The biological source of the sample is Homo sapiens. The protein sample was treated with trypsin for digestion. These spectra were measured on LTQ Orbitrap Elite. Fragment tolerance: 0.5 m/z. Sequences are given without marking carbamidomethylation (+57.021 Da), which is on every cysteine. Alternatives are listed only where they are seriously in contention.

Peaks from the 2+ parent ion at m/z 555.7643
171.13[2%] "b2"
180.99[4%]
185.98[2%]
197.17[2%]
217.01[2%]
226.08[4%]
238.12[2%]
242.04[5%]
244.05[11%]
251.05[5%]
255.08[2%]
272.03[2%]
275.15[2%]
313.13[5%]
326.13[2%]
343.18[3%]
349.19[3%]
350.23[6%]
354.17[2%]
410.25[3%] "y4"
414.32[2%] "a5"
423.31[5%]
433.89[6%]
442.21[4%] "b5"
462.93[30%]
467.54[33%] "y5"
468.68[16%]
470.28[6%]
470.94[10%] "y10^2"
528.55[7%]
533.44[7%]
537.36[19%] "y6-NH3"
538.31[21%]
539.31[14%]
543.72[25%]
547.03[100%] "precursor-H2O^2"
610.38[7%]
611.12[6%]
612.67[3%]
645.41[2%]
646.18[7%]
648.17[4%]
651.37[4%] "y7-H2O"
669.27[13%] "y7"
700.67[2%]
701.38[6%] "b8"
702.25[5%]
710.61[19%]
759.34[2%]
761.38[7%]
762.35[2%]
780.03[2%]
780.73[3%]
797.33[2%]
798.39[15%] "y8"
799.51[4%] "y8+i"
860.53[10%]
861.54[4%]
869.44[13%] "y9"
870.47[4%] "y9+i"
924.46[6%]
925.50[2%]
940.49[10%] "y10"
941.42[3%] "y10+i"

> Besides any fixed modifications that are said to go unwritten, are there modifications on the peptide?
Yes. The peptide carries the following: a SILAC label on K12.

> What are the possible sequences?
GLAAEDSGGDSK[Label:2H(4)], probability 0.99

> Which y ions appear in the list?
y4, y5, y7, y8, y9 and y10.

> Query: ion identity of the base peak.
You are looking at precursor-H2O^2 at m/z 547.03, which corresponds to the whole peptide after loss of water.